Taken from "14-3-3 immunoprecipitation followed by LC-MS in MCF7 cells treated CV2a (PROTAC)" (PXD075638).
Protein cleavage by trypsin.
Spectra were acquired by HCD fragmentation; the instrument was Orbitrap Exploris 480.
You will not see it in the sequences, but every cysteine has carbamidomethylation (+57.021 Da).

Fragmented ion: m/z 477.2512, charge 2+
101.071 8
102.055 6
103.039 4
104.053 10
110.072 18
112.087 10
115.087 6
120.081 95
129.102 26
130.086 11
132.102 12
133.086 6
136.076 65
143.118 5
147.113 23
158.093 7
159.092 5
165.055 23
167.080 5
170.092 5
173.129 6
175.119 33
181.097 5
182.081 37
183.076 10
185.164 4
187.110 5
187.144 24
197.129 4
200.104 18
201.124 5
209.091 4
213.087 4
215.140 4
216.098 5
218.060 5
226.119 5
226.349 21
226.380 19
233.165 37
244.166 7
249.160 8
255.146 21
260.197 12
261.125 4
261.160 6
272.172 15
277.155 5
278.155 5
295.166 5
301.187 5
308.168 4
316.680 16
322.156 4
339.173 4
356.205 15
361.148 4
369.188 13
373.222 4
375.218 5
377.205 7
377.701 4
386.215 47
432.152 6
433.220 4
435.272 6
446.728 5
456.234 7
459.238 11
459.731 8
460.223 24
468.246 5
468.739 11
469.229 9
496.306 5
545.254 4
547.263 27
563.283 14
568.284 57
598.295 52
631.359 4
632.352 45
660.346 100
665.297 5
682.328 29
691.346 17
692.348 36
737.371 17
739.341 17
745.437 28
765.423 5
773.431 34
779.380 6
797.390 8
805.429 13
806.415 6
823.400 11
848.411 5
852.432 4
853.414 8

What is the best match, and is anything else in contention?
AQRPDNPR, probability 98%

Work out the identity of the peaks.
175.119 = y1, 272.172 = y2, 386.215 = y3, 598.295 = y5, 377.701 = y6(2+), 200.104 = b2, 356.205 = b3, 568.284 = b5, 682.328 = b6, 779.380 = b7, 158.093 = y1-NH3, 255.146 = y2-NH3, 369.188 = y3-NH3, 737.371 = y6-NH3, 433.220 = y7-NH3(2+), 183.076 = b2-NH3, 665.297 = b6-NH3, 468.246 = p-H2O(2+), 468.739 = p-NH3(2+), 101.071 = imm(Q), 112.087 = imm(R-NH3)

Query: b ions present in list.
b2, b3, b5, b6 and b7.

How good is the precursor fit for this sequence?
Using the theoretical m/z of 477.2492, one obtains an error of +4.2 ppm.

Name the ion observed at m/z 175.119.
The signal at m/z 175.119 is annotated y1: the last residue (R), charge 1+.

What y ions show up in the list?
y1, y2, y3, y5 and y6.